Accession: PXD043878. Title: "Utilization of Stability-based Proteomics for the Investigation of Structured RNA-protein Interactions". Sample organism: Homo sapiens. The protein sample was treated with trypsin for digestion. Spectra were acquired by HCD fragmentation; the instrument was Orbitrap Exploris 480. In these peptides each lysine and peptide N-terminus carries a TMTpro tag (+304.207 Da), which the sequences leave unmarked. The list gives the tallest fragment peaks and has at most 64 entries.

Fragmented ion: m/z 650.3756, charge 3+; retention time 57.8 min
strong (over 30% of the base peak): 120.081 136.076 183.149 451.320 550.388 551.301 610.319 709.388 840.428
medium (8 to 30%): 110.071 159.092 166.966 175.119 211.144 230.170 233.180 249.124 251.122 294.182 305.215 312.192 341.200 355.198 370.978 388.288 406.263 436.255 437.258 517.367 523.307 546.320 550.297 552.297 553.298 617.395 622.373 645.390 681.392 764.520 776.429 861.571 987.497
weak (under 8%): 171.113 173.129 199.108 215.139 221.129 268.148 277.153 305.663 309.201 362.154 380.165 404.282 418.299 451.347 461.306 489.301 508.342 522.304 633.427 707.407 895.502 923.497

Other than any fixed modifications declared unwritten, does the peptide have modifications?
Yes. Modification(s): oxidation on M2.

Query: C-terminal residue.
Residue: lysine (K).

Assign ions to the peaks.
120.081 imm. F
171.113 internal-TP-CO
183.149 internal-PL-CO
199.108 internal-TP
211.144 internal-PL
215.139 internal-LT
221.129 internal-FT-CO
249.124 internal-FT
294.182 internal-TPL-H2O
305.215 whole tag
312.192 internal-TPL
362.154 internal-MFT-H2O
380.165 internal-MFT
406.263 b1
451.320 y1
489.301 b2-CH4SO
546.320 b3-CH4SO
550.388 y2
553.298 b2
610.319 b3
633.427 y3-H2O
645.390 b4-CH4SO
681.392 a4
709.388 b4
764.520 y4
776.429 b5-CH4SO
840.428 b5
861.571 y5
923.497 b6-CH4SO
987.497 b6

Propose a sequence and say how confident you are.
1. TM(+15.99)GVMFTPLTVK - very high, 99%

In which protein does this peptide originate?
Eukaryotic translation initiation factor 3 subunit F (EIF3F, O00303), residues 227 to 238.

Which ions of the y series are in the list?
y1, y2, y4 and y5.